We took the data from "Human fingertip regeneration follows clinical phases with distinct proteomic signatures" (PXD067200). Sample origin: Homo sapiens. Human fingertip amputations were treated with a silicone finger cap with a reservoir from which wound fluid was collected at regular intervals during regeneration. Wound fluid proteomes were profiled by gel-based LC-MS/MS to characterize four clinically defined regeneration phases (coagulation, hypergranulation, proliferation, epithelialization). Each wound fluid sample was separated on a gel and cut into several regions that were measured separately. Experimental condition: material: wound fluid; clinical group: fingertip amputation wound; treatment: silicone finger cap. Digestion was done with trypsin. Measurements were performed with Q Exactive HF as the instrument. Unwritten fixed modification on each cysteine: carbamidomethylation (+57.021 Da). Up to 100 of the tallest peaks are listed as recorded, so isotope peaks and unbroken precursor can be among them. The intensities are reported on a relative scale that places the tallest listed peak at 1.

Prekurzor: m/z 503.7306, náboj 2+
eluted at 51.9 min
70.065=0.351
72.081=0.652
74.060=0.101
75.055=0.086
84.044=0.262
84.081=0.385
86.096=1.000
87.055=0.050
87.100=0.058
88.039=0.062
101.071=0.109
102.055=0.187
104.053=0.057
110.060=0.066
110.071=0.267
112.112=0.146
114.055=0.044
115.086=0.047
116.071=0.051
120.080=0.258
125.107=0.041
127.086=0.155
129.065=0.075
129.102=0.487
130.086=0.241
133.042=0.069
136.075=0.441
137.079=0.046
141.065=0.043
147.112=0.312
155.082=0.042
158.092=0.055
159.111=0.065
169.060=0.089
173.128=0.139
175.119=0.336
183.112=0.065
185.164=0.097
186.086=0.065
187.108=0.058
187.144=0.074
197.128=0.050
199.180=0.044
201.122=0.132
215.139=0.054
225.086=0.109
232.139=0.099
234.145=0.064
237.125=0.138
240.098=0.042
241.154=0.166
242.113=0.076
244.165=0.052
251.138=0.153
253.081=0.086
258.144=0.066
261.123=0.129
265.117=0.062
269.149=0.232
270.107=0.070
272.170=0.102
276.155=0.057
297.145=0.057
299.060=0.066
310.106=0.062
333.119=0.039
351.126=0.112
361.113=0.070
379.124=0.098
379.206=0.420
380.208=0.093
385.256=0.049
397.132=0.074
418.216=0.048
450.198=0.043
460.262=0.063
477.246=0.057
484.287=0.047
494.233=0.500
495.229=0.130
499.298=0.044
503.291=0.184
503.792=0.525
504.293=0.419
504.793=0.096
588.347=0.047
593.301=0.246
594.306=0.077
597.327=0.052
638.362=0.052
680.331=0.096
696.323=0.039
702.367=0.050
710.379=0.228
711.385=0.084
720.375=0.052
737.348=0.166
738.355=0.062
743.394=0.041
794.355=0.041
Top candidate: (+26)-QDGSVDFGR
Assignment confidence: 0.75
Neutral mass: 1005.447 Da
Peak annotations:
mz,ion
72.081,V immonium
494.233,y4
379.206,y3
175.119,y1
84.044,Q-NH3 immonium
120.080,F immonium
593.301,y5
737.348,y7
127.086,a1
101.071,Q immonium
232.139,y2
680.331,y6
380.208,y3 isotope
253.081,b2-NH3
594.306,y5 isotope
242.113,a2
397.132,b4-NH3
270.107,b2
738.355,y7 isotope
88.039,D immonium
158.092,y1-NH3
155.082,b1